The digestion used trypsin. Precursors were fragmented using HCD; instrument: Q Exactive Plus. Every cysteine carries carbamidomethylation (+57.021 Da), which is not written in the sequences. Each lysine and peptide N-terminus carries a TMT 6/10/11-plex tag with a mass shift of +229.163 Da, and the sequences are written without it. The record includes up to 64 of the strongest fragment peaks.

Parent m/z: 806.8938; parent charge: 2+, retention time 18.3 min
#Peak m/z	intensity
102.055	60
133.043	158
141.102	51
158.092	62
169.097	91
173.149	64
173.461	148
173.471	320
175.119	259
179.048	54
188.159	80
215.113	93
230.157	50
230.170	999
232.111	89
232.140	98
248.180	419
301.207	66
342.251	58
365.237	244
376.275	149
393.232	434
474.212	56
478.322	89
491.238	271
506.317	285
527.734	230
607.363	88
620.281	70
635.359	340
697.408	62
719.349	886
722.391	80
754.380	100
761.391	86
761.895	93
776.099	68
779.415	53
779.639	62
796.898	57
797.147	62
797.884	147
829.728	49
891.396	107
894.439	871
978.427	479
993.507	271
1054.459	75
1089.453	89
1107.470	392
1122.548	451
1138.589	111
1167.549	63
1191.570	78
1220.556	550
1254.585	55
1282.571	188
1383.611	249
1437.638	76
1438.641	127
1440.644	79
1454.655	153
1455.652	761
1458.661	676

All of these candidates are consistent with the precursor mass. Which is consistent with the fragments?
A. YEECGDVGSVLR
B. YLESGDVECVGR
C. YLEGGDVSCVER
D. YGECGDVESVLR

B - YLESGDVECVGR.

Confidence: very high, 99%
Annotated peaks: 230.17 = intact tag, 719.35 = y_6, 894.44 = b_6, 1220.56 = y_11, 978.43 = y_9, 1122.55 = b_8, 393.23 = b_1, 1107.47 = y_10, 635.36 = b_3, 506.32 = b_2, 993.51 = b_7, 491.24 = y_4, 175.12 = y_1, 365.24 = a_1, 1282.57 = b_9, 133.04 = Imm-C(cam), 797.88 = precursor-H2O(2+), 891.40 = y_8, 232.14 = y_2, 215.11 = y_2-NH3, 478.32 = a_2, 1089.45 = y_10-H2O, 607.36 = a_3, 722.39 = b_4, 620.28 = y_5, 158.09 = y_1-NH3, 102.06 = Imm-E, 474.21 = y_4-NH3, 1254.59 = a_9, 779.42 = b_5